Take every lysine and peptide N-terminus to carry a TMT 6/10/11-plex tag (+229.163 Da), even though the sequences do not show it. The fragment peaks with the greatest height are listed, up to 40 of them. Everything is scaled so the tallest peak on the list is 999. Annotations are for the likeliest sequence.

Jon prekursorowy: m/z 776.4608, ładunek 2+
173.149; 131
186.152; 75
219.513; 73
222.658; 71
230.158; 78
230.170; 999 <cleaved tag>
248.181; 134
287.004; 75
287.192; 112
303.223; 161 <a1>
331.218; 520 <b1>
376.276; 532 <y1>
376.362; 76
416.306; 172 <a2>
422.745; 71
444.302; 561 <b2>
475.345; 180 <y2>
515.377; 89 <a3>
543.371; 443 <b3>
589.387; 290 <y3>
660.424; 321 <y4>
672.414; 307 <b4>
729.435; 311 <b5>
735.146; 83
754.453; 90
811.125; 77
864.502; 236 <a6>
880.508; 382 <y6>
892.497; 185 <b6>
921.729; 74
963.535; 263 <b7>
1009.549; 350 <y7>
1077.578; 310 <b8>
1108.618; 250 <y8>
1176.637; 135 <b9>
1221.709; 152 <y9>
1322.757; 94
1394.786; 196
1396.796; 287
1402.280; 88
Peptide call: TIVEGYANVK, 99%
Modifications: only the fixed ones
Calculated monoisotopic mass: 1550.9074 Da
Error: -0.2 ppm
Matched intensity: 79%
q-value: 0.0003
From protein: VPS50 subunit of EARP/GARPII complex (VPS50, A0A8C0S7Q6)
Residues: 859-868
Precursor neutral mass: 1550.907 Da
Residues whose order the peaks leave open: none

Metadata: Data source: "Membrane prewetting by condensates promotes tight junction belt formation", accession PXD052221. Species: Canis lupus familiaris. Sample conditions: strain: MDCK-II. Digestion was done with trypsin. Measured on Orbitrap Fusion Lumos.